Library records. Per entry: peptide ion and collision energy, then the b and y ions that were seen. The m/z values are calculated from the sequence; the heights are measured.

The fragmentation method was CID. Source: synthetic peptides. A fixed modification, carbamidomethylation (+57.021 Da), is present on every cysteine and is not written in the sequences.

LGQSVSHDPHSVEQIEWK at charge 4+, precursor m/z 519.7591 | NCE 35
147.113 1 y1
167.100 1 y2^2
171.113 29 b2
231.621 3 y3^2
288.163 29 y4^2
299.171 25 b3
333.192 118 y2
352.192 12 y5^2
353.505 14 b10^3
355.185 16 b7^2
382.516 23 b11^3
385.865 6 y9^3
386.203 7 b4
412.698 352 b8^2
415.539 26 b12^3
418.216 10 y10^3
456.558 12 y11^3
458.553 60 b13^3
461.225 10 b9^2
462.235 108 y3
466.248 17 y7^2
485.272 18 b5
501.239 207 b14^3
502.244 92 y12^3
509.764 22 y8^2
529.754 18 b10^2
531.255 13 y13^3
538.934 30 b15^3
572.304 5 b6
573.270 17 b11^2
575.319 95 y4
578.293 16 y9^2
581.948 22 b16^3
593.288 91 y15^3
622.805 13 b12^2
626.820 999 y10^2
684.333 13 y11^2
687.326 159 b13^2
703.377 35 y5
709.363 4 b7
751.355 340 b14^2
752.863 119 y12^2
796.379 30 y13^2
807.897 36 b15^2
824.390 25 b8
832.420 36 y6
845.913 6 y14^2
872.418 15 b16^2
889.429 12 y15^2
921.442 7 b9
931.488 6 y7
953.458 1 y16^2
1018.520 23 y8
1058.501 1 b10
1145.533 1 b11
1155.579 1 y9
1244.602 1 b12
1252.632 1 y10
1373.644 1 b13

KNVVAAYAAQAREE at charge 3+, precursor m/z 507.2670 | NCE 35
148.060 25 y1
217.106 3 y3^2
221.145 3 b4^2
243.145 15 b2
252.624 4 y4^2
277.103 122 y2
292.182 11 b6^2
316.654 227 y5^2
342.214 39 b3
352.172 273 y6^2
373.713 283 b7^2
387.691 240 y7^2
409.232 840 b8^2
433.204 772 y3
441.282 91 b4
444.751 883 b9^2
469.222 192 y8^2
504.241 5 y4
512.319 32 b5
540.259 28 y10^2
544.298 525 b11^2
583.356 266 b6
589.794 18 y11^2
622.349 938 b12^2
632.300 999 y5
639.328 13 y12^2
686.870 405 b13^2
696.349 35 y13^2
703.337 496 y6
746.420 456 b7
774.374 116 y7
817.457 503 b8
888.494 128 b9
937.437 9 y8
1016.552 3 b10
1079.512 1 y10

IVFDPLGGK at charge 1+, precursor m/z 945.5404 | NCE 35
360.228 6 b3
374.240 37 y4
471.293 999 y5
475.255 26 b4
572.308 37 b5
586.320 116 y6
685.392 71 b6
733.388 177 y7
742.413 107 b7
799.435 122 b8
832.456 22 y8

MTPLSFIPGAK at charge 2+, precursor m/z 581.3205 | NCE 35
218.150 1 y2
233.095 34 b2
275.171 1 y3
330.148 1 b3
372.224 51 y4
443.232 16 b4
465.276 999 y9^2
485.308 12 y5
515.800 8 y10^2
530.264 16 b5
632.377 30 y6
677.333 7 b6
719.409 52 y7
790.417 31 b7
832.493 6 y8
887.470 1 b8
929.545 145 y9
1015.528 3 b10
1030.593 5 y10